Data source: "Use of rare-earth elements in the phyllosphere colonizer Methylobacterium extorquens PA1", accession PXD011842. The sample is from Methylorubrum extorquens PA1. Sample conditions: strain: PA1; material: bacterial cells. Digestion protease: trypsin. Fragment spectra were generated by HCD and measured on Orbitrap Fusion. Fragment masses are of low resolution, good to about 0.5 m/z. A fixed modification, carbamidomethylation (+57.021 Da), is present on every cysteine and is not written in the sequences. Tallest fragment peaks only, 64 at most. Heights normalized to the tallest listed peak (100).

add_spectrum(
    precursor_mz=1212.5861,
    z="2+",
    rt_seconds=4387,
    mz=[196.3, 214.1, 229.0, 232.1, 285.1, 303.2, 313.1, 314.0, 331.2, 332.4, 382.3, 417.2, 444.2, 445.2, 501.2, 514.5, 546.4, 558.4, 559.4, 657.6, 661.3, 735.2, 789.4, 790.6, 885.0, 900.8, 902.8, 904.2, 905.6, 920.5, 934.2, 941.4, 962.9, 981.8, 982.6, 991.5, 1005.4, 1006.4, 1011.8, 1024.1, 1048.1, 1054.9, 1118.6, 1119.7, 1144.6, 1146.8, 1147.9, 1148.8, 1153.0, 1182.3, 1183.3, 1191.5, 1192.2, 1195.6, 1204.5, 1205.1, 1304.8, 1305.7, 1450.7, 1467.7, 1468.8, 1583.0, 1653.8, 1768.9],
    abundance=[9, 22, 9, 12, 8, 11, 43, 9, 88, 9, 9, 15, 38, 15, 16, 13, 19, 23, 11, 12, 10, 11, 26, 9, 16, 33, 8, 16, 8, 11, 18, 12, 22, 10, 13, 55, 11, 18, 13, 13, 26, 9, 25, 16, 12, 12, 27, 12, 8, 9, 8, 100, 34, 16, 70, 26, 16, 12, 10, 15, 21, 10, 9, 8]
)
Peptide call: [+43.0058]-STVIGGVNADYSVLTDKDEAGNR
Match probability: 0.90
Monoisotopic mass: 2423.1565 Da
Mass error: +0.5 ppm
Bond coverage: 18 of 22
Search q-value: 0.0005
Protein match: CoA ester lyase (mclA, P71503)
Protein positions: 176-198
Organism: Methylorubrum extorquens
Residues whose order the peaks leave open: S12-V13, A20-R23
Matched peaks:
| m/z | ion |
|---|---|
| 417.2 | y(4) |
| 546.4 | y(5) |
| 661.3 | y(6) |
| 789.4 | y(7) |
| 904.2 | y(8) |
| 1005.4 | y(9) |
| 1118.6 | y(10) |
| 1304.8 | y(12) |
| 1467.7 | y(13) |
| 1583.0 | y(14) |
| 1653.8 | y(15) |
| 934.2 | y(17)^2 |
| 1147.9 | y(22)^2 |
| 232.1 | b(2) |
| 331.2 | b(3) |
| 444.2 | b(4) |
| 501.2 | b(5) |
| 558.4 | b(6) |
| 657.6 | b(7) |
| 1450.7 | y(13)-NH3 |
| 214.1 | b(2)-H2O |
| 313.1 | b(3)-H2O |
| 303.2 | a(3) |
| 1204.5 | p-NH3^2 |
| 445.2 | b(4) M+1 |
| 559.4 | b(6) M+1 |
| 790.6 | y(7) M+1 |
| 1119.7 | y(10) M+1 |
| 1305.7 | y(12) M+1 |